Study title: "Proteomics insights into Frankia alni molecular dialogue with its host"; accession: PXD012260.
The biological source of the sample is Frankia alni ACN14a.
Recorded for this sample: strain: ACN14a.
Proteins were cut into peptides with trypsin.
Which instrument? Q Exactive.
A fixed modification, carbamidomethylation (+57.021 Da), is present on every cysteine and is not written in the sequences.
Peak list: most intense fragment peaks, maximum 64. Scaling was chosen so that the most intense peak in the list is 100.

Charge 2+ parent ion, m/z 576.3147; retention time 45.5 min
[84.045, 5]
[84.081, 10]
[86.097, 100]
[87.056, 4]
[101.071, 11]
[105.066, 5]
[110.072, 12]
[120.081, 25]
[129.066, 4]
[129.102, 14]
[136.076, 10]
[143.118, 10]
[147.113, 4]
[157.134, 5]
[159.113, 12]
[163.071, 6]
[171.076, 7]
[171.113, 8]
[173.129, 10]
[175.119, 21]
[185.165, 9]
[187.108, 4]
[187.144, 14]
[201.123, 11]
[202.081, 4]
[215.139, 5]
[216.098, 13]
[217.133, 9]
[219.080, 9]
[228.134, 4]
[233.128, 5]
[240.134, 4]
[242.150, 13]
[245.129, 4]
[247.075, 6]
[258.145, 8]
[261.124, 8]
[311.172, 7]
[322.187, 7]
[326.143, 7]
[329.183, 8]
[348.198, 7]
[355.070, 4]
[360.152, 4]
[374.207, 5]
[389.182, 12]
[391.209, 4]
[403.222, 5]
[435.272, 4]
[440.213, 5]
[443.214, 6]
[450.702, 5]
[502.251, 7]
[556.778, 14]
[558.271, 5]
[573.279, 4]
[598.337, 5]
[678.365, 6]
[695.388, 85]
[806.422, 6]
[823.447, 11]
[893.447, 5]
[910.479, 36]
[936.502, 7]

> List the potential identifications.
{"AGISQPYLFR": "confident, 99%"}

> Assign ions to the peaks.
84.045 = immonium Q-NH3, 86.097 = immonium L/I, 101.071 = a2, 120.081 = immonium F, 129.066 = b2, 136.076 = immonium Y, 143.118 = internal GI-CO, 171.113 = internal GI, 173.129 = internal IS-CO, 175.119 = y1, 201.123 = internal IS, 216.098 = internal SQ, 233.128 = internal PY-CO, 240.134 = internal GIS-H2O, 242.150 = b3, 258.145 = internal GIS, 261.124 = internal PY, 311.172 = b4-H2O, 322.187 = y2, 329.183 = b4, 348.198 = y5²⁺, 374.207 = internal PYL, 389.182 = internal QPY, 435.272 = y3, 440.213 = b5-NH3, 598.337 = y4, 678.365 = y5-NH3, 695.388 = y5, 806.422 = y6-NH3, 823.447 = y6, 893.447 = y7-NH3, 910.479 = y7

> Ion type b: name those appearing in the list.
b2, b3 and b4.

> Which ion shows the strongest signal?
The peak at m/z 86.097 is immonium L/I: the immonium ion of leucine or isoleucine.

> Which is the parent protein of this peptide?
TetR-family transcriptional regulator (FRAAL2092, Q0RNZ4), residues 67 to 76.